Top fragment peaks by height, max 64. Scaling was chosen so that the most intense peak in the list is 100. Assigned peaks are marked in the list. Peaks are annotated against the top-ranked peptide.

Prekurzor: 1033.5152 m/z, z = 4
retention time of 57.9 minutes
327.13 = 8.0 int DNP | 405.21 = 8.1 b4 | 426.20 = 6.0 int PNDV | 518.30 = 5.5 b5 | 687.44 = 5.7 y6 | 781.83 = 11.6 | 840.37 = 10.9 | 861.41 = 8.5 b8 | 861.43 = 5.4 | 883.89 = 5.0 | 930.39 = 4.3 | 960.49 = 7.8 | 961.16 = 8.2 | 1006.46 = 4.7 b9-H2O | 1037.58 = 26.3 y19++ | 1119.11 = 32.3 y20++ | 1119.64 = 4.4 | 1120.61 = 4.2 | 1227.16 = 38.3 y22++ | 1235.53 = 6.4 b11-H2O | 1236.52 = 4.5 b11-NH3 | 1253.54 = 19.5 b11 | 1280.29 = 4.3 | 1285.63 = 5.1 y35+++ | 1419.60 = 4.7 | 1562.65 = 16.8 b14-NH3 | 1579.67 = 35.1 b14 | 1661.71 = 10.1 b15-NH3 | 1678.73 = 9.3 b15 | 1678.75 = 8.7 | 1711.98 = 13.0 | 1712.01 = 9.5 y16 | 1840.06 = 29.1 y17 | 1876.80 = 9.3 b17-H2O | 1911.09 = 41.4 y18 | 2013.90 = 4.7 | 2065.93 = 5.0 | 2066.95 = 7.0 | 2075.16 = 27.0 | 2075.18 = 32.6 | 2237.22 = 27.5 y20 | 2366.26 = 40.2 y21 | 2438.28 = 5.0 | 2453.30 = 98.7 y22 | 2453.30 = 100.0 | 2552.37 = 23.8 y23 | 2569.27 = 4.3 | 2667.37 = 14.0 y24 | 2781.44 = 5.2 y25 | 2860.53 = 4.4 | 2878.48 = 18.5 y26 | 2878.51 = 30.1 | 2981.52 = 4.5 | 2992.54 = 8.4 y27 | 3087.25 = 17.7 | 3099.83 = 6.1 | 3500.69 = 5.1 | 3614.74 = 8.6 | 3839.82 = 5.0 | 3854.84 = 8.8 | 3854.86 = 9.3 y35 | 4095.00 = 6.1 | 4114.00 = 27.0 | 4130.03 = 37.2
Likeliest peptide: YIGAIDNNYDNPNDVSEYYAQDALNALIKGEPIKTTK
Estimated confidence: 90%
Mods: none | Calculated monoisotopic mass: 4130.0120 Da | Mass error: +4.8 ppm | Matched intensity: 57% | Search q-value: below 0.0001 | Precursor neutral mass: 4130.032 Da | Stretches of unproven order: Y1-I2, G3-A4, D6-N8, Y9-D10, D22-E31, P32-K37

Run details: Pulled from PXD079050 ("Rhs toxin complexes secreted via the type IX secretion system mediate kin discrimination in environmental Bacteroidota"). The sample material stems from Chryseobacterium nematophagum. Experimental condition: material: culture supernatant (secreted proteins); genotype: wild type; time: overnight culture; extract: TCA precipitation. Protein cleavage by trypsin. Data were collected on timsTOF HT.